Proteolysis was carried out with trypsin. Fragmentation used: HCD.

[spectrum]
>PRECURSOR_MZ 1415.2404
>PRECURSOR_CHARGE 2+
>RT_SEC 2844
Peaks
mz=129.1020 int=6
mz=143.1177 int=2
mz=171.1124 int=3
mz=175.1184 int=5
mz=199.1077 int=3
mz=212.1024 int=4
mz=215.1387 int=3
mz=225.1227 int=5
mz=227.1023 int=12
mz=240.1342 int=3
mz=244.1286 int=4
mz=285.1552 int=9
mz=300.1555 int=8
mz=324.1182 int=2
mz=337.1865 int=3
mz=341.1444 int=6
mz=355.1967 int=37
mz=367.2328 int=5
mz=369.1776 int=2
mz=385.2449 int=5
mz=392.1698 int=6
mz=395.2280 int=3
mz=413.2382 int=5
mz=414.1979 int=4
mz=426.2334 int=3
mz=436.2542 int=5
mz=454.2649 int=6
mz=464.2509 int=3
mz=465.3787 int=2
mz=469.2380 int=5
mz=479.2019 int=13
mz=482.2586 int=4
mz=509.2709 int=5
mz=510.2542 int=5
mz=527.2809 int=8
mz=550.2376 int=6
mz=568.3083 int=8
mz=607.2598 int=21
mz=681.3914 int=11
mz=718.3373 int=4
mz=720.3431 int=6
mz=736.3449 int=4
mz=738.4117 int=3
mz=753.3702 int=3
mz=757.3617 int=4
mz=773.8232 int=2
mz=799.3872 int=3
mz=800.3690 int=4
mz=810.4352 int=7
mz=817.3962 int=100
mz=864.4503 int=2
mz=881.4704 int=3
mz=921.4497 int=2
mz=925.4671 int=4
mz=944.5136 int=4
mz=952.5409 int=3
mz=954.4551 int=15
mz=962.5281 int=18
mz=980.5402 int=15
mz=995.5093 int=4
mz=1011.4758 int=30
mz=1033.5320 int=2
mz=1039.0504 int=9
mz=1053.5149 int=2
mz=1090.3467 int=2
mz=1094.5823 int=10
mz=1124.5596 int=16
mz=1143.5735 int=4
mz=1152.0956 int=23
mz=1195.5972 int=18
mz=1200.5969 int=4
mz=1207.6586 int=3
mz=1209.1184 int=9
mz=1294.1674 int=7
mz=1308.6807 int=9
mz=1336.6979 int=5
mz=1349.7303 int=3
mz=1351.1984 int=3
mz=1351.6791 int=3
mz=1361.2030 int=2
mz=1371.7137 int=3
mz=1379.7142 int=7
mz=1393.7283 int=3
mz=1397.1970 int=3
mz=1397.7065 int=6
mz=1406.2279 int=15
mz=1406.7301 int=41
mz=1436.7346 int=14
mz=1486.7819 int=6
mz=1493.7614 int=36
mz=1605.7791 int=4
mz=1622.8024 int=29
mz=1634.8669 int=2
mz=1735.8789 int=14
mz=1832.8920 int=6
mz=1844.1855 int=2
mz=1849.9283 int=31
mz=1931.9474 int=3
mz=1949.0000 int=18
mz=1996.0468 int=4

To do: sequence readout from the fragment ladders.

A neutral mass of 2828.466 Da follows from the precursor at m/z 1415.2404 with charge 2+.

The y series goes from the C-terminus, and its starting value is water plus a proton (19.018):
y1 175.1184: +156.1006 = R
y3 392.1698: +217.0514 = maybe C(+57.02) + G; order not shown
y4 479.2019: +87.0321 = S
y5 550.2376: +71.0357 = A
y6 607.2598: +57.0222 = G
y7 720.3431: +113.0833 = L/I
y8 817.3962: +97.0531 = P
y9 954.4551: +137.0589 = H
y10 1011.4758: +57.0207 = G
y11 1124.5596: +113.0838 = L/I
y12 1195.5972: +71.0376 = A
y13 1308.6807: +113.0835 = L/I
y14 1379.7142: +71.0335 = A
y15 1436.7346: +57.0204 = G
y16 1493.7614: +57.0268 = G
y17 1622.8024: +129.0410 = E
y18 1735.8789: +113.0765 = L/I
y19 1849.9283: +114.0494 = N
y20 1949.0000: +99.0717 = V
Delta mass, final y ion to intact peptide (MH+): 880.47 = a gap of unknown composition

b ions in order from the N-terminus, measured from a proton (1.007):
b(n) 300.1555: +299.1482 = maybe L/I + W; order not shown
b(n) 413.2382: +113.0827 = L/I
b(n) 527.2809: +114.0427 = N
b(n) 753.3702: +226.0893 = maybe E + P; order not shown
b(n) 881.4704: +128.1002 = K
b(n) 980.5402: +99.0698 = V
b(n) 1094.5823: +114.0421 = N
b(n) 1207.6586: +113.0763 = L/I
b(n) 1336.6979: +129.0393 = E
b(n) 1393.7283: +57.0304 = G
b(n) 1634.8669: +241.1386 = maybe L/I + Q; order not shown

Putting the steps together: <gap 299.1482>LN<gap 226.0893>KVNLEGGALALGHPLGAS<gap 217.0514>R. This is not a full sequence. L stands for leucine or isoleucine, which have the same mass.

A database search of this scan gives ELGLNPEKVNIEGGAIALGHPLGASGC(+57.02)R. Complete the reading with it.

299.1482 = ELG (calculated 299.148)
226.0893 = PE (calculated 226.095)
217.0514 = GC(+57.02) (calculated 217.052)
Calculated mass 2828.460 Da; observed 2828.466 Da.

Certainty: 99%
Peak identities:
int LG-CO 143.12
int LG 171.11
y(1) 175.12
int PE-CO 199.11
int NP 212.10
a(2) 215.14
b(2)-H2O 225.12
int PE 227.10
int GLN 285.16
b(3) 300.16
int PEK-H2O 337.19
int NPE 341.14
int PEK 355.20
a(4) 385.24
y(3) 392.17
b(4)-H2O 395.23
b(4) 413.24
int NIEG 414.20
int PLGAS 426.23
int PEKV 454.26
int NPEK 469.24
y(4) 479.20
b(5)-H2O 509.27
b(5)-NH3 510.25
b(5) 527.28
y(5) 550.24
int PEKVN 568.31
y(6) 607.26
int PEKVNI 681.39
y(7) 720.34
b(7)-NH3 736.34
b(7) 753.37
y(8)-H2O 799.39
y(8)-NH3 800.37
y(8) 817.40
b(8)-NH3 864.45
b(8) 881.47
y(19)²⁺ 925.47
a(9) 952.54
y(9) 954.46
b(9)-H2O 962.53
b(9) 980.54
y(10) 1011.48
y(21)²⁺ 1039.05
b(10) 1094.58
y(11) 1124.56
y(23)-NH3²⁺ 1143.57
y(23)²⁺ 1152.10
y(12) 1195.60
y(24)-NH3²⁺ 1200.60
b(11) 1207.66
y(24)²⁺ 1209.12
y(26)²⁺ 1294.17
y(13) 1308.68
b(12) 1336.70
y(14) 1379.71
b(13) 1393.73
precursor-H2O²⁺ 1406.23
precursor-NH3²⁺ 1406.73
y(15) 1436.73
y(16) 1493.76
y(17)-NH3 1605.78
y(17) 1622.80
b(16) 1634.87
y(18) 1735.88
y(19)-NH3 1832.89
y(19) 1849.93
y(20) 1949.00
b(20)-NH3 1996.05